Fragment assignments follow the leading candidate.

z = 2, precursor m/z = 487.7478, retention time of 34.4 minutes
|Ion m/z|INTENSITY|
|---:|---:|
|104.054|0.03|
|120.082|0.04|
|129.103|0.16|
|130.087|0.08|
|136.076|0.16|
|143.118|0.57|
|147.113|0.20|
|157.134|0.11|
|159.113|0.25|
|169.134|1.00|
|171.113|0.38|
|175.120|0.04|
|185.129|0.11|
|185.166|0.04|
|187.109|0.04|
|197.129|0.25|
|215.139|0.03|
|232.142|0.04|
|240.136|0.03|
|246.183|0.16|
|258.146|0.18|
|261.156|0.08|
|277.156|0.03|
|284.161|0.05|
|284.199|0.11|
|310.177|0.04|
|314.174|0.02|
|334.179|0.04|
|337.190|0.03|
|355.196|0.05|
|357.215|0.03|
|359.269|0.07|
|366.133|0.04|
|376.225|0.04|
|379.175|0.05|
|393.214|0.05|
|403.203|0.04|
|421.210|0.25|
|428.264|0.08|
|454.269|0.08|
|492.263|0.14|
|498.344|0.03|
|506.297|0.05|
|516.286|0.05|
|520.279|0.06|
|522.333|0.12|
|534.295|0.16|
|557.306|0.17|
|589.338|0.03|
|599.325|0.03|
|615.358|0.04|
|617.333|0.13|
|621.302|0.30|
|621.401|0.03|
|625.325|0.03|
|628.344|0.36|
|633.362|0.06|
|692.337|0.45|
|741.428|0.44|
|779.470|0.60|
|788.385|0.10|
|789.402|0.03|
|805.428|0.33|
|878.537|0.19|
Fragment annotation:
a2 159.113
y1 147.113
y1-H2O 129.103
immonium Y 136.076
y6 788.385
y1-NH3 130.087
y4-H2O 520.279
b2 187.109
y2 310.177
y5 625.325
Rank 1: SVYSN(deam)LYK
P(correct): 50%

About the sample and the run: Taxon: Saccharomyces cerevisiae. Sample details: material: mitochondria; genotype: wild type; method: Orbitrap Exploris 480, DDA positive mode. The proteins were cleaved with trypsin. Frag. method: HCD.